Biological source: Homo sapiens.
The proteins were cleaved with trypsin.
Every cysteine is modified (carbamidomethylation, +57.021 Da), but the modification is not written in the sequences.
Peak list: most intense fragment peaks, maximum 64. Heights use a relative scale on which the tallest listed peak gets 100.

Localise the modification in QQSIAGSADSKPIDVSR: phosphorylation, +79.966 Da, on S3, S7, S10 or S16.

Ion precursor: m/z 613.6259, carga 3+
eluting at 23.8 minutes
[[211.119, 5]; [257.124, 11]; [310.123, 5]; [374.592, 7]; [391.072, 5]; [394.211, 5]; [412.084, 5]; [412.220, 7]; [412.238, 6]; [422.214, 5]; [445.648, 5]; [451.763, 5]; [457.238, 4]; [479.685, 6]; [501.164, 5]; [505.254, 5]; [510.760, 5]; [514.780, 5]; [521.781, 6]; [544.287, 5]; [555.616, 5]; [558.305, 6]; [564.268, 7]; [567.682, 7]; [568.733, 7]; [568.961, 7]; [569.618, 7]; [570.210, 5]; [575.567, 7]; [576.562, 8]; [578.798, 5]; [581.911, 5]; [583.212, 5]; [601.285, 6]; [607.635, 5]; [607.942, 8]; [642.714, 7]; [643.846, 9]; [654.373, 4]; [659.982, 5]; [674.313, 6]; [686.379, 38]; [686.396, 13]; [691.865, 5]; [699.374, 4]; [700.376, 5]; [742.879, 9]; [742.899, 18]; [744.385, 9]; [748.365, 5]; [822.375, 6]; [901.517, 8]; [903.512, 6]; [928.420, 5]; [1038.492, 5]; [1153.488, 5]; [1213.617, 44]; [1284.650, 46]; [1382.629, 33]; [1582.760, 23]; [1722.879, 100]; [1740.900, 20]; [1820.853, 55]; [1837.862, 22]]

The modification lies on S7, hence QQSIAGS[+79.9663]ADSKPIDVSR. The modification must be on S7, not on S10, to fit y10(2+) at 544.287 and y8 at 901.517. Checked against b4 at 457.238, y14(2+) at 748.365 and y13 at 1382.629: S7 fits, no fit for S3. The observation of y10(2+) at 544.287, y6 at 686.379 and y8 at 901.517 is consistent with S7 and inconsistent with S16.

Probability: 95%
Identified fragments: 1284.650 y13-H3PO4, 1213.617 y12-H3PO4, 686.379 y6, 1382.629 y13, 1582.760 y15, 742.899 y15-H3PO4(2+), 257.124 b2, 901.517 y8, 607.942 parent-NH3(3+), 568.733 b11-NH3(2+), 544.287 y10(2+), 748.365 y14(2+), 578.798 y11-H3PO4(2+), 1153.488 b11, 457.238 b4, 699.374 y14-H3PO4(2+)